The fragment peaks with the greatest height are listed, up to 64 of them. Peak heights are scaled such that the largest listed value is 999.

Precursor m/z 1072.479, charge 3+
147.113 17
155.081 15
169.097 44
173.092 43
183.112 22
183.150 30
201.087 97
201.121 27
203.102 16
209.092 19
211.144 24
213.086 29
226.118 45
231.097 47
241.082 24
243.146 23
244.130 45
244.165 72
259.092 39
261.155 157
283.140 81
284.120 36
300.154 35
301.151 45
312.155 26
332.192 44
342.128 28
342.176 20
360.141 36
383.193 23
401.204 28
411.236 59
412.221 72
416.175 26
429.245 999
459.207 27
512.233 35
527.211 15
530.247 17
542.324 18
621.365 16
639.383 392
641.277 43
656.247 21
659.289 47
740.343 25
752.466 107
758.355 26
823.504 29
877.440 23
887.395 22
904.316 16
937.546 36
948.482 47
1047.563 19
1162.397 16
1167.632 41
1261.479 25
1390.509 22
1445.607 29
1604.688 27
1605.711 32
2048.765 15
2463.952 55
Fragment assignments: 147.113 [y1 +K] | 261.155 [y2 +N] | 332.192 [y3 +A] | 429.245 [y4 +P] | 542.324 [y5 +I] | 639.383 [y6 +P] | 752.466 [y7 +L] | 823.504 [y8 +A] | 937.546 [y9 +N] | 1167.632 [y11 +TE] | 201.087 [b2 +AE] | 300.154 [b3 +V] | 401.204 [b4 +T] | 530.247 [b5 +E] | 659.289 [b6 +E] | 758.355 [b7 +V] | 887.395 [b8 +E] | 1445.607 [b13] | 2048.765 [b18] | 2463.952 [b22] | 243.146 [y2-H2O] | 244.130 [y2-NH3] | 411.236 [y4-H2O] | 412.221 [y4-NH3] | 383.193 [b4-H2O] | 512.233 [b5-H2O] | 641.277 [b6-H2O] | 740.343 [b7-H2O] | 173.092 [a2] | 169.097 [internal PA] | 183.112 [internal VT-H2O] | 183.150 [internal LP-CO] | 201.121 [internal VT] | 203.102 [internal TE-CO] | 211.144 [internal LP] | 213.086 [internal TE-H2O] | 231.097 [internal TE] | 241.082 [internal EE-H2O] | 259.092 [internal EE] | 283.140 [internal PAN] | 301.151 [internal DGK] | 342.128 [internal TEE-H2O] | 360.141 [internal TEE] | 416.175 [internal TENA] | 459.207 [internal EVTE]
Best hit: AEVTEEVEDGKEEDDDEETENALPIPANK
Assignment confidence: 99%
Alternatives: none close
PTMs: none; Elemental formula: C132H207N33O60; Explained intensity: 86%; Precursor neutral mass: 3214.415 Da

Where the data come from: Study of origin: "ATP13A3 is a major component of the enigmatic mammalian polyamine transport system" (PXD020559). Sample source (organism): Cricetulus griseus. The sample: strain: CHO cells; material: cells; extract: membrane fraction. enzyme=trypsin. The mass spectrometer used for acquisition was Q Exactive HF. Charge deconvolution was applied to those fragments whose charge was readable.